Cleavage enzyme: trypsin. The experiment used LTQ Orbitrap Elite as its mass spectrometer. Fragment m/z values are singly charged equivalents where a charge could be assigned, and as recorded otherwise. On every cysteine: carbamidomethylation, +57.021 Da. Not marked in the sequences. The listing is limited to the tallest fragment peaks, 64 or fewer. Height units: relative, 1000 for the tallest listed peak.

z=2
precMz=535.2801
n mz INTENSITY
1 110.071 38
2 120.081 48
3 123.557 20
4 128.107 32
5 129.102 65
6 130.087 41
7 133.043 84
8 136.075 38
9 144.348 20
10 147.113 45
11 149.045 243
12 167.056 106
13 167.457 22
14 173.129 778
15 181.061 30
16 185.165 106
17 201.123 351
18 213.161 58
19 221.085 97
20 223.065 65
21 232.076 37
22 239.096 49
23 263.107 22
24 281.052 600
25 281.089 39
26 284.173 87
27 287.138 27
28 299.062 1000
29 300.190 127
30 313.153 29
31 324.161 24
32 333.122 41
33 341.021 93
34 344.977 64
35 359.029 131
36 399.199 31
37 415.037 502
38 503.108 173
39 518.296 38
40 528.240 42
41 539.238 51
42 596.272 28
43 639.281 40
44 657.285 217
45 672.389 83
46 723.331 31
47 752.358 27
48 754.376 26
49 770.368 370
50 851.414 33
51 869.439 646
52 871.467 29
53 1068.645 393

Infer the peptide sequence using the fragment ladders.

In neutral form, the 2+ precursor at m/z 535.2801 has a mass of 1068.546 Da.

Stepping through the y ions from the C-terminus, beginning from water plus a proton (19.018):
y1 147.113: +128.095 = K
y2 284.173: +137.060 = H
y3 399.199: +115.026 = D
y4 528.240: +129.041 = E
y5 657.285: +129.045 = E
y6 770.368: +113.083 = L/I
y7 869.439: +99.071 = V
Beyond the last y ion, up to the whole peptide (MH+): 200.11 = a gap (could be L/I + S, or T + V, in either order)

b-ion ladder, read starting at the N-terminus, from a single proton (1.007):
b2 201.123: +200.116 = a gap (could be L/I + S, or T + V, in either order)
b3 300.190: +99.067 = V

So far the sequence reads <gap 200.116>VLEEDHK, with masses in place of the unread parts. Leu and Ile weigh the same, so both are written L.

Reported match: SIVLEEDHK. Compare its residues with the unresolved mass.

200.116 = SI (calculated 200.116)
The whole peptide comes to 1068.545 Da, against 1068.546 measured.

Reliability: high, 99%
Peaks accounted for: 147.113 is y(1), 284.173 is y(2), 399.199 is y(3), 528.240 is y(4), 657.285 is y(5), 770.368 is y(6), 869.439 is y(7), 201.123 is b(2), 300.190 is b(3), 129.102 is y(1)-H2O, 130.087 is y(1)-NH3, 752.358 is y(6)-H2O, 173.129 is a(2), 110.071 is imm. H